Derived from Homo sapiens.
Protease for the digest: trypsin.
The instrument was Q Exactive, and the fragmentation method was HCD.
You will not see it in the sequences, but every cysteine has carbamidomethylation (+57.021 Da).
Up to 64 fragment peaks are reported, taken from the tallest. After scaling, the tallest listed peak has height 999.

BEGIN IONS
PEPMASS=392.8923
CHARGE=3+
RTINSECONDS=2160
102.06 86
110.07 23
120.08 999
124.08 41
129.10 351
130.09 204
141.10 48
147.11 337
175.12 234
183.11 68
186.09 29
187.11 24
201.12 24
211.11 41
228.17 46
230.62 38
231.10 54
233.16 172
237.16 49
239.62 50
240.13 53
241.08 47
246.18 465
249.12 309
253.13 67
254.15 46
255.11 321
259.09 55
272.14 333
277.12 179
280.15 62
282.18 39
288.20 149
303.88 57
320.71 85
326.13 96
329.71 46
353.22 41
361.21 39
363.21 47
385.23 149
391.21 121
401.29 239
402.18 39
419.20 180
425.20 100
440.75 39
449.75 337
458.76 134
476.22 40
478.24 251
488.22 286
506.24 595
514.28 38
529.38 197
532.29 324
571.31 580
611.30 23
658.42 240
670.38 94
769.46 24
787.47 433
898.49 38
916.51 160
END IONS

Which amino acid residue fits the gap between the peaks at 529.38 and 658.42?
The two peaks differ by 129.04; this matches glutamate (E), residue mass 129.04.

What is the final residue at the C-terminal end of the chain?
That is arginine (R).

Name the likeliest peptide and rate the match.
1. LFEEEKLLR (prob. 99%)

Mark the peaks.
102.06 (imm E), 120.08 (imm F), 175.12 (y1), 233.16 (a2), 288.20 (y2), 320.71 (y5-18(2+)), 329.71 (y5(2+)), 385.23 (y6-18(2+)), 401.29 (y3), 449.75 (y7-18(2+)), 458.76 (y7(2+)), 529.38 (y4), 532.29 (y8(2+)), 658.42 (y5), 769.46 (y6-18), 787.47 (y6), 898.49 (y7-18), 916.51 (y7)

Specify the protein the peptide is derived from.
Large ribosomal subunit protein bL9m (MRPL9, Q9BYD2), residues 139 to 147.

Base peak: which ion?
It is imm F at m/z 120.08: the immonium ion of phenylalanine.